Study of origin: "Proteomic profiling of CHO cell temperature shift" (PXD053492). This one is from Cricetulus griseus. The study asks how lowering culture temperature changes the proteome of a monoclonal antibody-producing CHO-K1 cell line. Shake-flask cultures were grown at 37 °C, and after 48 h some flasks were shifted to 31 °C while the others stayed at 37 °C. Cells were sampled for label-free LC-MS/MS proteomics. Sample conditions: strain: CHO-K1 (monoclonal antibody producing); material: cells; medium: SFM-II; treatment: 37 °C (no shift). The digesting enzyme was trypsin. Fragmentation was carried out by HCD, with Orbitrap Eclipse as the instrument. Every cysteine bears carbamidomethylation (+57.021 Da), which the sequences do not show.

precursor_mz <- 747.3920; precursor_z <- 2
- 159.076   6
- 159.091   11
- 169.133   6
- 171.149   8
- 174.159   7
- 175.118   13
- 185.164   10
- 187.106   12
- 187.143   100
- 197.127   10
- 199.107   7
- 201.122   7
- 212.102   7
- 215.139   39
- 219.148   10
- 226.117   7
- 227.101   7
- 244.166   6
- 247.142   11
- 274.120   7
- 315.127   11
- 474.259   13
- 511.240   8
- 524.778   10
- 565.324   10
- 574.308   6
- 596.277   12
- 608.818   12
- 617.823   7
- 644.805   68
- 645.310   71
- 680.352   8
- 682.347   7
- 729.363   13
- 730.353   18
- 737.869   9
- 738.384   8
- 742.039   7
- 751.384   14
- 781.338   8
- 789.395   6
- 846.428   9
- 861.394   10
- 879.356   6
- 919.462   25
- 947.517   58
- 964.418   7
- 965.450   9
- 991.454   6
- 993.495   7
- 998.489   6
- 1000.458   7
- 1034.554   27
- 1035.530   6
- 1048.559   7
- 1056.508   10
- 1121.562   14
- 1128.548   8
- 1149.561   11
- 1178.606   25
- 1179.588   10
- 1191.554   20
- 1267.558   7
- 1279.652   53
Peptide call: TITGSSPVADFSAIK
Conf.: 0.99
Modified residues: none
Elemental formula: C66H108N16O23
Monoisotopic mass: 1492.7773 Da
Precursor mass error: -5.3 ppm
Matched intensity: 39%
Cleavages seen: 8 of 14
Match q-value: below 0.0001
Protein match: Epidermal growth factor receptor substrate 15 (Eps15, A0A9J7FEH4)
Location: 355-369
Residues the ladder does not order: T1-I2, P7-V8, F11-K15
Peak assignments: 187.143 = a(2), 197.127 = b(2)-H2O, 215.139 = b(2), 474.259 = y(9)^2, 565.324 = y(5), 680.352 = y(6), 738.384 = precursor-H2O^2, 751.384 = y(7), 947.517 = y(9), 1034.554 = y(10), 1121.562 = y(11), 1178.606 = y(12), 1279.652 = y(13)